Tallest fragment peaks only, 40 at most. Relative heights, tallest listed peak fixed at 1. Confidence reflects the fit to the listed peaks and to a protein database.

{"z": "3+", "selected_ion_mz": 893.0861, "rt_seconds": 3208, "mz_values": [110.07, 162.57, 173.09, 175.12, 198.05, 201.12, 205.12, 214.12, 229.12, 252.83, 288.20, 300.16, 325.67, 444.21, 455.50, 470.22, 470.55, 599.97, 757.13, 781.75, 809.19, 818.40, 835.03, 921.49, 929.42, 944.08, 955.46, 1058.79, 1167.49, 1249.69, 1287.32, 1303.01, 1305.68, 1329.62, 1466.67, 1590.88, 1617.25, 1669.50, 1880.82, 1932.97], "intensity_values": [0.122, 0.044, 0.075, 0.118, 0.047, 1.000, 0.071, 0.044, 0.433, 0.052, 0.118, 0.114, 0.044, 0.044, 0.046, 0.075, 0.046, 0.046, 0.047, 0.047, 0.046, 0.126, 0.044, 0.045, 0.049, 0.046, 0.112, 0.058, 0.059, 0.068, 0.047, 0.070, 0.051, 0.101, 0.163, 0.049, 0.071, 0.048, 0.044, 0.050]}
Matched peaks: 201.12 a2, 229.12 b2, 1466.67 y12, 818.40 y7, 110.07 H immonium, 288.20 y2, 175.12 y1, 300.16 b3, 955.46 y8, 1329.62 y11, 470.22 b5-H2O, 173.09 int AT, 444.21 int SDIQ
Peptide call: DLATSDIQMVHHC(cam)TIHGNTEELR
Match confidence: probable
Not ruled out: none close
Molecular formula: C110H177N35O39S2
Error: -0.7 ppm
Explained intensity: 65%
Cleavages seen: 8 of 22
Protein match: Alpha-sarcoglycan (SGCA, Q16586)
Residues: 323-345
Species: Homo sapiens
Measured neutral mass: 2676.236 Da
Stretches of unproven order: D1-L2, T4-H11, C13-I15, G17-E21

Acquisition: Sample source (organism): Homo sapiens. Conditions of this sample: clinical group: histologically normal; time: adult; material: heart; extract: basic reversed-phase peptide fractionation; method: basic reversed-phase fractionation, LTQ Orbitrap Elite; fraction: 04. Digestion: trypsin. The peptide ions were fragmented by HCD.